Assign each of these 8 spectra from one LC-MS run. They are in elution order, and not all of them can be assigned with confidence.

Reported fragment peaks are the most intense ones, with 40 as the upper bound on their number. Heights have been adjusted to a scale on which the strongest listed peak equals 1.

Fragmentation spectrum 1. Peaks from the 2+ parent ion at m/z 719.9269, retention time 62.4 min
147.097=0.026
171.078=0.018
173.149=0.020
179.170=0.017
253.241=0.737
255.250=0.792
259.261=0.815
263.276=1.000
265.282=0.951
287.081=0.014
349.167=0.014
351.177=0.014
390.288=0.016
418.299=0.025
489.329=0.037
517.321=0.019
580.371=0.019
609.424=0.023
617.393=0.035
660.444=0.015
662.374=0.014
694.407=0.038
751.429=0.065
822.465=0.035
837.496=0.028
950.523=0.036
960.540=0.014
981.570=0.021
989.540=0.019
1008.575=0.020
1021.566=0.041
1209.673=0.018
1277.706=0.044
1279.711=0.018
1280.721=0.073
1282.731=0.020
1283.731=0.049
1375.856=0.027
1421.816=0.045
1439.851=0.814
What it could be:
1. (tmtpro)-LAQAGNEK(tmtpro) [0.90]
Formula: C50[13C]14H109N13[15N]4O19 | Share of listed intensity explained: 5% | Backbone bonds with an ion: 5 of 7 | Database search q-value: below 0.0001 | Neutral mass: 1437.839 Da
Labelled peaks: 418.299 b1, 617.393 b3, 694.407 y3, 751.429 y4, 822.465 y5, 950.523 y6, 1021.566 y7

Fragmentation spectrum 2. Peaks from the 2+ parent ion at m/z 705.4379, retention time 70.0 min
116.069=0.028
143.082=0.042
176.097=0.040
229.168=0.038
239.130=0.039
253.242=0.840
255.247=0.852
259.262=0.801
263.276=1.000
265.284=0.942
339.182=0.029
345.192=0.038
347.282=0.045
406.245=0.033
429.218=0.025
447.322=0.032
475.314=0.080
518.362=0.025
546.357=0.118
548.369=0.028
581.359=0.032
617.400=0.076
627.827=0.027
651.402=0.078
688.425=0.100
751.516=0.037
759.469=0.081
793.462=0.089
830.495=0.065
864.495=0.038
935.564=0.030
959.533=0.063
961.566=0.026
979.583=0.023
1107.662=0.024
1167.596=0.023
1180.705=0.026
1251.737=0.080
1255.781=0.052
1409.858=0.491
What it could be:
1. (tmtpro)-AVAAAAAEK(tmtpro) [0.90]
Formula: C50[13C]14H110N12[15N]4O18 | Share of listed intensity explained: 13% | Backbone bonds with an ion: 7 of 8 | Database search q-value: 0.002 | From protein: NudC domain-containing protein 3 (Nudcd3, G3HMA9) | Taxon: Cricetulus griseus | Neutral mass: 1408.861 Da
Labelled peaks: 447.322 a2, 475.314 b2, 518.362 a3, 546.357 b3, 617.400 b4, 651.402 y3, 688.425 b5, 759.469 b6, 793.462 y5, 830.495 b7, 864.495 y6, 935.564 y7, 959.533 b8

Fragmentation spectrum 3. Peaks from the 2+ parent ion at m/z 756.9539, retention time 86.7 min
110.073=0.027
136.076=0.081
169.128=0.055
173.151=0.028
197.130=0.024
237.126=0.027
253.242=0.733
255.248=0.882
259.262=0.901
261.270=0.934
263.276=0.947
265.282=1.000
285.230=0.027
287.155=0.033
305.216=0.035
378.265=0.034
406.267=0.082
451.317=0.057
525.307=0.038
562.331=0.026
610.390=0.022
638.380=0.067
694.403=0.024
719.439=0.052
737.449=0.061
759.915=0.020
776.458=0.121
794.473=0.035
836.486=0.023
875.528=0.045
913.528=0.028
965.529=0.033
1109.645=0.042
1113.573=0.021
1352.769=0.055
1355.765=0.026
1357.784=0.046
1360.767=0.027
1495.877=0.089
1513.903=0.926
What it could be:
1. (tmtpro)-YGLVGPNGK(tmtpro) [0.90]
Formula: C57[13C]14H115N13[15N]4O18 | Share of listed intensity explained: 8% | Backbone bonds with an ion: 5 of 8 | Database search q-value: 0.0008 | Neutral mass: 1511.893 Da
Labelled peaks: 136.076 Imm-Y, 305.216 tag ion, 451.317 y1, 525.307 b2, 610.390 a3, 638.380 b3, 719.439 y4, 737.449 b4, 776.458 y5, 794.473 b5, 875.528 y6

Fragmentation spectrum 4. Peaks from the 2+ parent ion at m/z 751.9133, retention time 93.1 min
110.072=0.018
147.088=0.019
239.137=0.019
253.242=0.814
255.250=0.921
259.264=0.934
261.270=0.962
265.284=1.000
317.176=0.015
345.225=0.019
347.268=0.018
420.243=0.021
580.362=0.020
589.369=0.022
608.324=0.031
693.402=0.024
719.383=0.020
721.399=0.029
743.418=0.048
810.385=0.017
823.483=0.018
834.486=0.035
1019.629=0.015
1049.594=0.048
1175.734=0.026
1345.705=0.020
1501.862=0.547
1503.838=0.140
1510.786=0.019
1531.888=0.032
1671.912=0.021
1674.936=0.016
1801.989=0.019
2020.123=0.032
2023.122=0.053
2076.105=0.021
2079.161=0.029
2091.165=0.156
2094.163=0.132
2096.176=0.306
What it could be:
1. (tmtpro)-NMMEIEK(tmtpro) [0.60]
Neutral mass: 1501.812 Da
Labelled peaks: 580.362 y2, 810.385 b4

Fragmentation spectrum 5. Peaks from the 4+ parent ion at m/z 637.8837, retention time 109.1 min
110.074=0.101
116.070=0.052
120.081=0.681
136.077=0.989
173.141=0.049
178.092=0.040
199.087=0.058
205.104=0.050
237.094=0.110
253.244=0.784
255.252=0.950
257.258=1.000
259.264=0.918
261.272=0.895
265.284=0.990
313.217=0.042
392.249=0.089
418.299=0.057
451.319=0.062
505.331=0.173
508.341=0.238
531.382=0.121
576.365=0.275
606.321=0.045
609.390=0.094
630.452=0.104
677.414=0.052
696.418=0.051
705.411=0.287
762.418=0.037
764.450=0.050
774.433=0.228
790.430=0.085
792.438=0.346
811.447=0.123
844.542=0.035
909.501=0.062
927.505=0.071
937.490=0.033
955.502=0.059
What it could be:
1. (tmtpro)-LLVVDPETDEHLK(tmtpro)K(tmtpro) [0.90]
Formula: C97[13C]21H197N21[15N]6O33 | Share of listed intensity explained: 5% | Backbone bonds with an ion: 5 of 13 | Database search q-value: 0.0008 | From protein: Na(+)/H(+) exchange regulatory cofactor NHE-RF (Slc9a3r1, G3GTH2) | Taxon: Cricetulus griseus | Neutral mass: 2547.506 Da
Labelled peaks: 110.074 Imm-H, 418.299 b1, 451.319 y1, 531.382 b2, 630.452 b3, 844.542 b5
Likely interfering peptide: (tmtpro)-SLAESYFDSTGK(tmtpro) [z=3] - 505.331 b2, 508.341 y2, 576.365 b3, 609.390 y3, 696.418 y4, 705.411 b4, 792.438 b5, 811.447 y5, 955.502 b6

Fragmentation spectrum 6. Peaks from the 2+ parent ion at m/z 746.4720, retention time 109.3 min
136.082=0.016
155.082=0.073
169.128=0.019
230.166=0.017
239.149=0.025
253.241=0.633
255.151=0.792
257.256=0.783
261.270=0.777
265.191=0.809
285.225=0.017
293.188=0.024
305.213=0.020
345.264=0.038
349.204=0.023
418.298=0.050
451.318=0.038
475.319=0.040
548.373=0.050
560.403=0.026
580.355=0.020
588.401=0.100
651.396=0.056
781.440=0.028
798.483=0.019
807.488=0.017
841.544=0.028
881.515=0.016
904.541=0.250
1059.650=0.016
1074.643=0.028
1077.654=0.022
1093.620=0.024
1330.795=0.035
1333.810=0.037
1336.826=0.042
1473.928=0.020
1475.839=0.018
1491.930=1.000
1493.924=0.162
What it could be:
1. (tmtpro)-IGLPGVAEK(tmtpro) [0.90]
Formula: C56[13C]14H120N12[15N]4O18 | Share of listed intensity explained: 27% | Backbone bonds with an ion: 7 of 8 | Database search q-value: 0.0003 | From protein: Exosome complex component RRP46 (Exosc5, A0A8C2MBR6) | Taxon: Cricetulus griseus | Neutral mass: 1490.929 Da
Labelled peaks: 305.213 tag ion, 418.298 b1, 451.318 y1, 475.319 b2, 560.403 a3, 580.355 y2, 588.401 b3, 651.396 y3, 807.488 y5, 841.544 b6, 904.541 y6, 1074.643 y8, 1491.930 prec

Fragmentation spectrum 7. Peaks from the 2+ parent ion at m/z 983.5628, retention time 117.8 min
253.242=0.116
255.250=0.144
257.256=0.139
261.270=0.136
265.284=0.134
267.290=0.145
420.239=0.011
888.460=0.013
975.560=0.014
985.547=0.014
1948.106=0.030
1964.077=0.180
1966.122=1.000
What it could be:
1. (tmtpro)-DGPQWTGGVTVLK(tmtpro) [0.60]
Neutral mass: 1965.111 Da
Labelled peaks: 420.239 b1, 888.460 b5, 1966.122 prec

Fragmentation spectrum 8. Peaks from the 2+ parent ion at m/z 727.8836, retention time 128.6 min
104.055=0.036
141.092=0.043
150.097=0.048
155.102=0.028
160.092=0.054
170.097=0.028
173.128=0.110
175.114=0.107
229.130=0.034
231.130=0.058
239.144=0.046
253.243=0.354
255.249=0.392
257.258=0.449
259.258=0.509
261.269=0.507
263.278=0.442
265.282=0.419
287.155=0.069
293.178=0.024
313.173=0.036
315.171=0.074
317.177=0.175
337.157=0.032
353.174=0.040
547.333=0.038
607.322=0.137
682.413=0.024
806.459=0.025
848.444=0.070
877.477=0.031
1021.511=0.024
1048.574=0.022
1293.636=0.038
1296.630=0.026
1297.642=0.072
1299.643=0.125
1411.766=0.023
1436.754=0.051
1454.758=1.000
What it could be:
1. (tmtpro)-ELWDSIMTR [0.90]
Formula: C58[13C]7H104N14[15N]2O19S | Share of listed intensity explained: 21% | Backbone bonds with an ion: 2 of 8 | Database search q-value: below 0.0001 | Neutral mass: 1453.753 Da
Labelled peaks: 607.322 y5, 848.444 b4, 1021.511 y8, 1454.758 prec

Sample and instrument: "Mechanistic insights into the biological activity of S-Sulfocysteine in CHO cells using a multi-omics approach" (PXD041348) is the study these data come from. The sample material stems from Cricetulus griseus. Experimental condition: run type: fraction series; strain: CHO-K1 GS; material: cells; extract: tryptic peptides, high pH reversed-phase fraction; fraction: fraction 3. Peptides were generated by digestion with trypsin. Acquisition was done on timsTOF Pro.